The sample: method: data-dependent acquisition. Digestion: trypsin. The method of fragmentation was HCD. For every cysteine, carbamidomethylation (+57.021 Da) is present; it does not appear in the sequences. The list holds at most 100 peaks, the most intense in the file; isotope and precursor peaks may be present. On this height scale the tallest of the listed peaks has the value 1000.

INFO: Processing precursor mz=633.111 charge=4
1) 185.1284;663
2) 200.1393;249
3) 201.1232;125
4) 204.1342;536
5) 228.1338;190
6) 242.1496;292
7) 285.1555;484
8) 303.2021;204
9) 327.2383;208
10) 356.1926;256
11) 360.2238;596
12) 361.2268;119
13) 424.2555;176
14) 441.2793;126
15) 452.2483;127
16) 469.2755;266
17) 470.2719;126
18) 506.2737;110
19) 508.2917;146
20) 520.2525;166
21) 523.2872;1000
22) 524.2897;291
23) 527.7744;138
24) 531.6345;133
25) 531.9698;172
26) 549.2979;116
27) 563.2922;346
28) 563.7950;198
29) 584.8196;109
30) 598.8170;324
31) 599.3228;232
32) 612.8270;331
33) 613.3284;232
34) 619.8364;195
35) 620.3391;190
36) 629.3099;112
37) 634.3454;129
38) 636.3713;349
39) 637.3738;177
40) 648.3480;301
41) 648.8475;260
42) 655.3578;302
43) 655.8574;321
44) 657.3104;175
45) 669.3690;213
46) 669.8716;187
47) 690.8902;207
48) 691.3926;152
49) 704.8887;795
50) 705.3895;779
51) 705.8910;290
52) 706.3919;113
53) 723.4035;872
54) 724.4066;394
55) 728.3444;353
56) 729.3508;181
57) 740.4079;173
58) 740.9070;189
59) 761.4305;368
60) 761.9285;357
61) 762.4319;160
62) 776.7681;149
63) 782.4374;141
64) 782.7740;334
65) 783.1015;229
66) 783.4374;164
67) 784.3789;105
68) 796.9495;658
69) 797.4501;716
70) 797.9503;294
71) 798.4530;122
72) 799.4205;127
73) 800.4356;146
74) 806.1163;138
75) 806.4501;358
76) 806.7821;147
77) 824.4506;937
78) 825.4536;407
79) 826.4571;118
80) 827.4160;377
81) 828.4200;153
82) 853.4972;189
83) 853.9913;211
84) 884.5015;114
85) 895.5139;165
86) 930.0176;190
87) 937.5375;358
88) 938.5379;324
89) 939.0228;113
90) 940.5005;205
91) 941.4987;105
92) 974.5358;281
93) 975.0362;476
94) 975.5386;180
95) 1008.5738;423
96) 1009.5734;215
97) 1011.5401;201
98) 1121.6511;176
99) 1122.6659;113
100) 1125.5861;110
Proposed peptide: IAGINIPDHK(ac)HAVIALTSIYGVGK, probability 85%
Mods: acetylation on K10
Formula: C116H189N31O32
Calculated mass: 2528.4115 Da
Share of listed intensity explained: 74%
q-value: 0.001
Neutral mass: 2528.415 Da
Interpreted peaks: 185.13 b2 | 200.14 int IN-CO | 201.12 int SI | 204.13 y2 | 228.13 int IN | 242.15 b3 | 285.16 int GIN | 303.20 y3 | 356.19 int AGIN | 360.22 y4 | 361.23 y4 iso1 | 441.28 a5 | 452.25 b5-NH3 | 469.28 b5 | 520.25 int PDHK(ac) | 523.29 y5 | 524.29 y5 iso1 | 531.63 b15³⁺ | 531.97 b15³⁺ iso1 | 619.84 b11²⁺ | 620.34 b11²⁺ iso1 | 636.37 y6 | 637.37 y6 iso1 | 655.36 b12²⁺ | 655.86 b12²⁺ iso1 | 657.31 int PDHK(ac)H | 704.89 b13²⁺ | 705.39 b13²⁺ iso1 | 705.89 b13²⁺ iso2 | 706.39 b13²⁺ iso3 | 723.40 y7 | 724.41 y7 iso1 | 728.34 int PDHK(ac)HA | 729.35 int PDHK(ac)HA iso1 | 761.43 b14²⁺ | 761.93 b14²⁺ iso1 | 762.43 b14²⁺ iso2 | 782.44 y22³⁺ | 782.77 y22³⁺ iso1 | 783.10 y22³⁺ iso2 | 783.44 y22³⁺ iso3 | 796.95 b15²⁺ | 797.45 b15²⁺ iso1 | 797.95 b15²⁺ iso2 | 798.45 b15²⁺ iso3 | 806.12 y23³⁺ | 806.45 y23³⁺ iso1 | 806.78 y23³⁺ iso2 | 824.45 y8 | 825.45 y8 iso1 | 826.46 y8 iso2 | 853.50 b16²⁺ | 853.99 b16²⁺ iso1 | 937.54 y9 | 938.54 y9 iso1 | 939.02 b18-NH3²⁺ | 974.54 y18²⁺ | 975.04 y18²⁺ iso1 | 975.54 y18²⁺ iso2 | 1008.57 y10 | 1009.57 y10 iso1 | 1121.65 y11